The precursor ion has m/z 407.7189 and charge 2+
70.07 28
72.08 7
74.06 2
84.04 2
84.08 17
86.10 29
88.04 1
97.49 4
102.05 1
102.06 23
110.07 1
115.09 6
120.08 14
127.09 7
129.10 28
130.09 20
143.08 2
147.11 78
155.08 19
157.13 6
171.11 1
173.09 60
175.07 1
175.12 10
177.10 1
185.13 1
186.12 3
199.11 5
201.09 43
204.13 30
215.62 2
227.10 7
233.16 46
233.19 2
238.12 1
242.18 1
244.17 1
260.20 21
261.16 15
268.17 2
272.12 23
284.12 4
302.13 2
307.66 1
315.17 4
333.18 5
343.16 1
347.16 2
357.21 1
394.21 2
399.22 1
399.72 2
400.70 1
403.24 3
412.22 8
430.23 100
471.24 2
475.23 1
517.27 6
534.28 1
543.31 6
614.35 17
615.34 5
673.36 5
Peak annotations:
mz,ion
147.11,y1+ +K
204.13,y2+ +G
333.18,y3+ +E
430.23,y4+ +P
215.62,y4++
543.31,y5+ +I
614.35,y6+ +A
201.09,b2+ +AE
272.12,b3+ +A
129.10,y1-H2O+
130.09,y1-NH3+
186.12,y2-H2O+
315.17,y3-H2O+
412.22,y4-H2O+
173.09,a2+
157.13,AI-CO internal
185.13,AI internal
199.11,PE-CO internal
227.10,PE internal
284.12,PEG internal
70.07,imm. P
84.04,imm. E-H2O
84.08,imm. K-NH3
86.10,imm. L/I
102.06,imm. E
Likeliest peptide: AEAIPEGK 99%
Species: Macaca mulatta
Measured neutral mass: 813.423 Da

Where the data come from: Species listed for the study: Macaca mulatta and Rattus norvegicus. The sample: material: dorsolateral prefrontal cortex; time: 19.5 years of age; age group: aged, low tau phosphorylation; extract: heat-stable fraction, total lysate (unenriched). Protease: trypsin. Instrument for these spectra: Q Exactive.